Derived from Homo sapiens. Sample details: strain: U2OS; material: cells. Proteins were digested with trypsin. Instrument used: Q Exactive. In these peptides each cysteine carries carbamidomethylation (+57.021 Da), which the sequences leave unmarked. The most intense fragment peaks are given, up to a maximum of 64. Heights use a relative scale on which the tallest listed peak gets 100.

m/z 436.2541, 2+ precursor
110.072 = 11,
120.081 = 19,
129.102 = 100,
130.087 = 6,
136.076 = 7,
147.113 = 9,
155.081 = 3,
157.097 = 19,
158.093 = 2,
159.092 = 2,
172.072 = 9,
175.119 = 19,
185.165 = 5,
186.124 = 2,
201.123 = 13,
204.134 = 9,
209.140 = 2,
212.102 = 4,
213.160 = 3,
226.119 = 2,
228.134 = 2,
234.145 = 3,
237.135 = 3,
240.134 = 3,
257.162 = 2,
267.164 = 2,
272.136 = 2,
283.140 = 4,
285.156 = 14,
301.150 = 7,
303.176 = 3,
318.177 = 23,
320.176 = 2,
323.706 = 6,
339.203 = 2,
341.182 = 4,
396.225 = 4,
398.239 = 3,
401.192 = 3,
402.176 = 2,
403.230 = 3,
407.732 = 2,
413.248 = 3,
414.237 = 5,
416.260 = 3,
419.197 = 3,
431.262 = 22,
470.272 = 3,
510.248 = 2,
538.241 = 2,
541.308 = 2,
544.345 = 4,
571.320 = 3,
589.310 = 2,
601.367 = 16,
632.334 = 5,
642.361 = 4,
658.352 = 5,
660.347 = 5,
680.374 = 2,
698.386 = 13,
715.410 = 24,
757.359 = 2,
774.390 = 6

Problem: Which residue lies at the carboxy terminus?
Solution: K (lysine).

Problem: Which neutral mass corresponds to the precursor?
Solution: 870.494 Da. Working: subtract the proton mass 1.00728 from the m/z, then multiply by 2.

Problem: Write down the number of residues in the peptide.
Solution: Number of residues: 9.

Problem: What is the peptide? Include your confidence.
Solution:
1. GVNGLINGK - secure, 99%

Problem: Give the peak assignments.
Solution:
129.102: a(2)
715.410: y(7)
318.177: y(3)
431.262: y(4)
157.097: b(2)
601.367: y(6)
285.156: int. NGL
698.386: y(7)-NH3
147.113: y(1)
204.134: y(2)
172.072: int. NG
301.150: y(3)-NH3
130.087: y(1)-NH3
414.237: y(4)-NH3
544.345: y(5)
398.239: int. NGLI
413.248: y(4)-H2O
228.134: int. IN
186.124: y(2)-H2O

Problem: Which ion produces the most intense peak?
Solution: At m/z 129.102: a(2), corresponding to the first 2 residues (GV), charge 1+, minus CO.

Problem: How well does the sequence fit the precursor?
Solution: theoretical_mz=436.2534; error=+1.5 ppm.

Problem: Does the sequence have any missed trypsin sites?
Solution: None.

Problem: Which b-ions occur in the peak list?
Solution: b2.